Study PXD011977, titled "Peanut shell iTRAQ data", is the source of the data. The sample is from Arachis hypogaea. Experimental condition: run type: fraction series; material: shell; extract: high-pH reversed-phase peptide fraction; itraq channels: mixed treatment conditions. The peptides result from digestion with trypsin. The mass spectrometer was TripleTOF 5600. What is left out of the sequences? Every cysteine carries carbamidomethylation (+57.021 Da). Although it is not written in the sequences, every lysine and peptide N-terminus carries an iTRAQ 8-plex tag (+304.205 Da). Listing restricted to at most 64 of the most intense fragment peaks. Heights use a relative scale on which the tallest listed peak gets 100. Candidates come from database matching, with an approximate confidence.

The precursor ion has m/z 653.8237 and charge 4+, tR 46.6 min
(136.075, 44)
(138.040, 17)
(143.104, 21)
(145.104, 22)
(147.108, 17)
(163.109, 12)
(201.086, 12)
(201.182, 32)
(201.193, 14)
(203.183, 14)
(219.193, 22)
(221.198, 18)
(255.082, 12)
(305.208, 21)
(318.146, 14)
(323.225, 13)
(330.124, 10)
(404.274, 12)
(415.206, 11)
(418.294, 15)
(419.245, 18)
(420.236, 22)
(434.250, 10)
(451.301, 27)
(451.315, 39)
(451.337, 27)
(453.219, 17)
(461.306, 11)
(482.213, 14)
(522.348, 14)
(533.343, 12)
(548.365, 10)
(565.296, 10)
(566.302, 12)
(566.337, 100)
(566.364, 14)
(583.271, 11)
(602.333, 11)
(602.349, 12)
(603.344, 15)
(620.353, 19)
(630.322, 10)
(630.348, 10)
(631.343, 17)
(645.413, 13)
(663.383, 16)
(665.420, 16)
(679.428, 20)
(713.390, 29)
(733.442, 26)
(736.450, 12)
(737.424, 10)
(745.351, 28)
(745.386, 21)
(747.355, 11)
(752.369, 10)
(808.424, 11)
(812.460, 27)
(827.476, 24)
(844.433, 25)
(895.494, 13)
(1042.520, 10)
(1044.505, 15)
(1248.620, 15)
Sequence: GFGFVTM[Oxidation]STVEEAEAAVDK (90%)
Mods: oxidation on M7; Elemental formula: C101[13C]14H182N26[15N]2O38S; Monoisotopic mass: 2611.3301 Da; Cleavages seen: 6 of 18; Precursor neutral mass: 2611.266 Da; Order not shown by the fragments: G1-F4, T6-T9, V10-A15, V17-D18
Identified fragments:
305.208: whole tag
330.124: internal EEA
451.315: y1
665.420: y3
713.390: b4
736.450: y4
812.460: b5
895.494: b6-H2O
1042.520: b7-H2O
1248.620: b9